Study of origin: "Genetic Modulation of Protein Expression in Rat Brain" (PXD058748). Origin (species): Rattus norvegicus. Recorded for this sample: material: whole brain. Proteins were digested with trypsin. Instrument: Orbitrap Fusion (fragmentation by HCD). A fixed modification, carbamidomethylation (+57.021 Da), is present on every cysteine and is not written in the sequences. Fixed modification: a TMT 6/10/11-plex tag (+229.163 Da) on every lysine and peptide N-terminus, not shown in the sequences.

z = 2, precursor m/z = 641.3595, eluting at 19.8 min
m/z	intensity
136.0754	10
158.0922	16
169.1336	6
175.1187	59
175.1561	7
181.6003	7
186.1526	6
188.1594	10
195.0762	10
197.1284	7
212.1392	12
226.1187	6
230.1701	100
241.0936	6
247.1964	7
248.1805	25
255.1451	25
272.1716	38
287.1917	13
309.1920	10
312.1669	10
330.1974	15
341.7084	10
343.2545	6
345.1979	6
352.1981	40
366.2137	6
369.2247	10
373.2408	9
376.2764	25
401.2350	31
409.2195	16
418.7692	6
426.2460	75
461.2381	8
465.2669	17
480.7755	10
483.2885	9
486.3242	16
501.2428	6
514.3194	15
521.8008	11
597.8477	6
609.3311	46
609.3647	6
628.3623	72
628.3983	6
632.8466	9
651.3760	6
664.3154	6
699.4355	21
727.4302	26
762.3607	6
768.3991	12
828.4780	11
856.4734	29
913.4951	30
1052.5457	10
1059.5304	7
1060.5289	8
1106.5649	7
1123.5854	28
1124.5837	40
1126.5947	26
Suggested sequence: GNINVEGPPR
How sure: 99%
Other possibilities: none
Elemental formula: C52[13C]4H93N16[15N]O17
Calculated monoisotopic mass: 1280.7040 Da
Explained intensity: 58%
Cleavages seen: 9 of 9
Observed mass: 1280.704 Da
Fragment ions: y1 at 175.12; y2 at 272.17; y3 at 369.22; y4 at 426.25; y7 at 768.40; b1 at 287.19; b2 at 401.24; b3 at 514.32; b4 at 628.36; b5 at 727.43; b6 at 856.47; b7 at 913.50; y1-NH3 at 158.09; y2-NH3 at 255.15; y3-NH3 at 352.20; y4-NH3 at 409.22; a2 at 373.24; a3 at 486.32; a5 at 699.44; a6 at 828.48; parent-NH3 2+ at 632.85; tag ion at 230.17